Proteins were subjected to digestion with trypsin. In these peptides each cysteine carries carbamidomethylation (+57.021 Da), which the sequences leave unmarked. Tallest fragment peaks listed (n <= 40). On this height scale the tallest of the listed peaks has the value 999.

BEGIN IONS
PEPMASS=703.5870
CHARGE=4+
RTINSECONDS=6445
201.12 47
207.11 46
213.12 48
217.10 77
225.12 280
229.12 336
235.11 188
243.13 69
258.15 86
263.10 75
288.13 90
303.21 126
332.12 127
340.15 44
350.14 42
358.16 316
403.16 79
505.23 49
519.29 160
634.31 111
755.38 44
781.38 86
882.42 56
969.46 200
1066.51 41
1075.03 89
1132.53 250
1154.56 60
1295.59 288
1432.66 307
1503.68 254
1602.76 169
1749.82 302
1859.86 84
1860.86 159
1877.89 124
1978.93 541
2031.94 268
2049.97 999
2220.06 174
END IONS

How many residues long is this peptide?
It has 24 residues.

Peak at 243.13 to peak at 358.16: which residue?
The difference is 115.03, which corresponds to aspartate (D), residue mass 115.03.

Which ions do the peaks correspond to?
201.12  int LD-CO
207.11  int FS-CO
217.10  int FS-H2O
225.12  b2-H2O
229.12  int LD
235.11  int FS
243.13  b2
258.15  int SAV
263.10  int DF
303.21  y2
332.12  int DFS-H2O
340.15  b3-H2O
350.14  int DFS
358.16  b3
505.23  b4
519.29  y4
634.31  y5
781.38  y6
882.42  y7
969.46  y8
1066.51  y18-NH3++
1075.03  y18++
1132.53  y9
1295.59  y10
1432.66  y11
1503.68  y12
1602.76  y13
1749.82  y14
1859.86  y15-H2O
1860.86  y15-NH3
1877.89  y15
1978.93  y16
2031.94  y17-H2O
2049.97  y17
2220.06  y19

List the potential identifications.
[Acetyl]-SLDFSAVATQFVAHYYSTFDTDRK (0.99)

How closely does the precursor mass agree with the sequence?
Expected m/z 703.5870; deviation 0.0 ppm.